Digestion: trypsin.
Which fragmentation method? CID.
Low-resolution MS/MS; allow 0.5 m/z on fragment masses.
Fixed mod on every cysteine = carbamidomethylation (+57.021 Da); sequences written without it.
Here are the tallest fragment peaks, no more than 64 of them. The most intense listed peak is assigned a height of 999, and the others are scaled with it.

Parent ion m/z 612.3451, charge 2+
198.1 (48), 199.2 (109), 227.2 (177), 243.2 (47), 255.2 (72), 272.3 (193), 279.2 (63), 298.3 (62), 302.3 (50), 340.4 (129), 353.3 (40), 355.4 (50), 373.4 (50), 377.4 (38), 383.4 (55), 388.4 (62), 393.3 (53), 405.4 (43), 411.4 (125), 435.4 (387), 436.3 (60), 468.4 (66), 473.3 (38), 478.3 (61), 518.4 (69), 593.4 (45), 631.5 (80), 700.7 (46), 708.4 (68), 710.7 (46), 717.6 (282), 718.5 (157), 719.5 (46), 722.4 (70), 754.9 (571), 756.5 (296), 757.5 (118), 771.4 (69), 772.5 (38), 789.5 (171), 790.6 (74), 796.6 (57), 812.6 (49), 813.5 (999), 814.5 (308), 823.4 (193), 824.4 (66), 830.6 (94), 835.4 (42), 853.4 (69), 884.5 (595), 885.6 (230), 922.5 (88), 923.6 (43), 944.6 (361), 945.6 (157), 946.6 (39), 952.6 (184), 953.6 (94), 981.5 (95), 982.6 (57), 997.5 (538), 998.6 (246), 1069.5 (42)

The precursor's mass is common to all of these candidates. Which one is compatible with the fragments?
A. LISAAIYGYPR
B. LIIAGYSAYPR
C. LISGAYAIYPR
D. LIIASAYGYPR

Option B. b and y ions with a match: 6 for A, 15 for B, 7 for C and 10 for D.

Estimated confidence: very high, 99%
Marked peaks: a2 (199.2) | b2 (227.2) | y2-NH3 (255.2) | y2 (272.3) | b3 (340.4) | a4 (383.4) | b4-H2O (393.3) | b4 (411.4) | y3 (435.4) | y3 13C (436.3) | b5 (468.4) | y5 (593.4) | b6 (631.5) | b7 (718.5) | b7 13C (719.5) | y6 (756.5) | y6 13C (757.5) | b8-H2O (771.4) | b8-H2O 13C (772.5) | b8 (789.5) | b8 13C (790.6) | y7-NH3 (796.6) | y7 (813.5) | y7 13C (814.5) | y8 (884.5) | y8 13C (885.6) | b9 (952.6) | b9 13C (953.6) | y9 (997.5) | y9 13C (998.6)